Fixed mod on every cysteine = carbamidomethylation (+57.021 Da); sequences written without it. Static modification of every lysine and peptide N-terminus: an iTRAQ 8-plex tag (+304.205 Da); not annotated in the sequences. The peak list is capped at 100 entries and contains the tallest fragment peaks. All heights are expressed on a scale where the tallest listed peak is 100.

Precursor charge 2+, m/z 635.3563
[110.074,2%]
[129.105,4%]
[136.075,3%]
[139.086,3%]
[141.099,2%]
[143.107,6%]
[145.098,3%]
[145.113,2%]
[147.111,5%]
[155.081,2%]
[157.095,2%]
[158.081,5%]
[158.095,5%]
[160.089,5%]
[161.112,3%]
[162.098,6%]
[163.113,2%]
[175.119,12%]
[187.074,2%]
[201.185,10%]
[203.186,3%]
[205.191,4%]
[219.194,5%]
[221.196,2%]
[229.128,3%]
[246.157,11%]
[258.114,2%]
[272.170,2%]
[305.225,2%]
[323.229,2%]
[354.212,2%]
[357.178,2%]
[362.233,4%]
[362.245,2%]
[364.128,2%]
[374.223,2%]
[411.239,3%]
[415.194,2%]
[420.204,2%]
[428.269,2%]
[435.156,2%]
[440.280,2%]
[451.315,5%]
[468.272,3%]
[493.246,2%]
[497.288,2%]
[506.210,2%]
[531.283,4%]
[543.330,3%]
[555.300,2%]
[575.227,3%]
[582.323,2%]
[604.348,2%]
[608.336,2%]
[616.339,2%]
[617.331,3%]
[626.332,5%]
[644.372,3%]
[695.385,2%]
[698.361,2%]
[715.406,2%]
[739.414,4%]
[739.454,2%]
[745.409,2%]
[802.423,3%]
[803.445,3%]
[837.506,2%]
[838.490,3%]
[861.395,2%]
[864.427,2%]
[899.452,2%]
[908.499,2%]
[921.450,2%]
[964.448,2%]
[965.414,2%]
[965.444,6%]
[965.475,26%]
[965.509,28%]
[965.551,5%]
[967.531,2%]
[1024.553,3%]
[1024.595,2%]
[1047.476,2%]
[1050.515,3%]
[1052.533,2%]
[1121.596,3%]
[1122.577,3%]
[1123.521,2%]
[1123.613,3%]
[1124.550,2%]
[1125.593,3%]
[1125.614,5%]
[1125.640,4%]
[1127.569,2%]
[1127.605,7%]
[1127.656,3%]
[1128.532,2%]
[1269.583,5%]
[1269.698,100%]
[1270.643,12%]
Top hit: GYTLVGEAR (highly likely)
Calculated monoisotopic mass: 1268.7032 Da; Precursor error: -4.0 ppm; Matched intensity: 34%; Bonds covered: 7 of 8; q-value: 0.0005; Species: Felis catus; Order not fixed by the main ion series: G6-E7
Ion assignments:
y1	175.12
y2	246.16
y5	531.28
y6	644.37
y7	745.41
y8	908.50
b1	362.23
b5	838.49
b7	1024.55
y1-NH3	158.10
y2-NH3	229.13
y4-NH3	415.19
b3-H2O	608.34
precursor	1269.70
immonium Y	136.08

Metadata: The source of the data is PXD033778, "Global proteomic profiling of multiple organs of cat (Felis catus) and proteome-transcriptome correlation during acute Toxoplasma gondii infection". Organism(s): Felis catus. The sample: time: 7 days post-infection. Proteolytic enzyme: trypsin. Spectra from TripleTOF 5600.